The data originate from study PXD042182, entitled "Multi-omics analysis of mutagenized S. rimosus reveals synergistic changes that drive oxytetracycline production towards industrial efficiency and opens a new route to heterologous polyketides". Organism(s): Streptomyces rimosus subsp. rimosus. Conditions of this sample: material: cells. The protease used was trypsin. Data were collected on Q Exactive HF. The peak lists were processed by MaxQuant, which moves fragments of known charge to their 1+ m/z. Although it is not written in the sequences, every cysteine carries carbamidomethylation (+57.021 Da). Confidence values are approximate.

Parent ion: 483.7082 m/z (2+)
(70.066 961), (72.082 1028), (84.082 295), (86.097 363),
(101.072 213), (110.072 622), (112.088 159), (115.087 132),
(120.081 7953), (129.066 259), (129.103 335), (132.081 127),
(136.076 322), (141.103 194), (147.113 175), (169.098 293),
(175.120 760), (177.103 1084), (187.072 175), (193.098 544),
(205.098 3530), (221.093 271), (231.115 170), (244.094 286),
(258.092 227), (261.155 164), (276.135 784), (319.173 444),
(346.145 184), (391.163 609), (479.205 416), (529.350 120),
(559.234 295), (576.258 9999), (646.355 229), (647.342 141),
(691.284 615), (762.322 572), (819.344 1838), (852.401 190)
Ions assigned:
- 175.120: y1
- 319.173: y3
- 479.205: y4
- 576.258: y5
- 691.284: y6
- 346.145: y6^2
- 762.322: y7
- 819.344: y8
- 205.098: b2
- 276.135: b3
- 391.163: b4
- 559.234: y5-NH3
- 177.103: a2
- 101.072: int(GA-CO)
- 129.066: int(GA)
- 187.072: int(AD)
- 244.094: int(GAD)
- 258.092: int(PC)
- 70.066: imm. P
- 112.088: imm. R-NH3
- 120.081: imm. F
First choice: FGADPCGSR
Chance of being right: 99%
Other possibilities: -
Calculated monoisotopic mass: 965.4025 Da
Error: -0.7 ppm
Intensity explained: 85%
Cleavages seen: 7 of 8
Protein: Linear gramicidin synthase subunit B (lgrB1, A0ABY3YSQ8)
Stretches of unproven order: G7-S8